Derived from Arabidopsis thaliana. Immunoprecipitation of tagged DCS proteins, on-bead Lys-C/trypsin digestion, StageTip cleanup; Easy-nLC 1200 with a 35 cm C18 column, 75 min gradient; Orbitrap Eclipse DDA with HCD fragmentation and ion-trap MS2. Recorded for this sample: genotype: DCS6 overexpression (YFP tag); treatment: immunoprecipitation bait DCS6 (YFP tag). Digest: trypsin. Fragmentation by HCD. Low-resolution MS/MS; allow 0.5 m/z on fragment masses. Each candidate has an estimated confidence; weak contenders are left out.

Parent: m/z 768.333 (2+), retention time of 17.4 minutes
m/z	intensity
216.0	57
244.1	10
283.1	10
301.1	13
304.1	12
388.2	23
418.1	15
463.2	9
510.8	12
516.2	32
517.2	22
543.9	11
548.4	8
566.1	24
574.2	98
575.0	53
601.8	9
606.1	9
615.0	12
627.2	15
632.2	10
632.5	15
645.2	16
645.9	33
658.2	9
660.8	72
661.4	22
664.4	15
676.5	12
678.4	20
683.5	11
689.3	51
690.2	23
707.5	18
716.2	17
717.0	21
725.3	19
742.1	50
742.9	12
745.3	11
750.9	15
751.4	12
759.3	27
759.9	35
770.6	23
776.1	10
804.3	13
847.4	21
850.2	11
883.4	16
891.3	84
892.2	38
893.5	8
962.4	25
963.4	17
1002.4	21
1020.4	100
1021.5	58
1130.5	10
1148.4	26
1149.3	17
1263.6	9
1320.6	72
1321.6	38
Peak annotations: 304.1 is y2 +ER, 418.1 is y3 +N, 517.2 is y4 +V, 574.2 is y5 +G, 689.3 is y6 +D, 804.3 is y7 +D, 891.3 is y8 +S, 1020.4 is y9 +E, 510.8 is y9++, 1148.4 is y10 +K, 1263.6 is y11 +D, 632.5 is y11++, 1320.6 is y12 +G, 660.8 is y12++, 216.0 is b2 +SQ, 388.2 is b4 +GD, 516.2 is b5 +K, 645.2 is b6 +E, 847.4 is b8 +SD, 962.4 is b9 +D, 1130.5 is y10-H2O, 627.2 is b6-H2O, 759.3 is p-H2O++, 690.2 is y6 13C, 892.2 is y8 13C, 963.4 is b9 13C, 1021.5 is y9 13C, 1149.3 is y10 13C, 1321.6 is y12 13C
Peptide matches:
1. SQGDKESDDGVNER | 99%
Formula: C58H94N20O29
Calculated monoisotopic mass: 1534.6496 Da
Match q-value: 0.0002
Residues whose order the peaks leave open: S1-Q2, E13-R14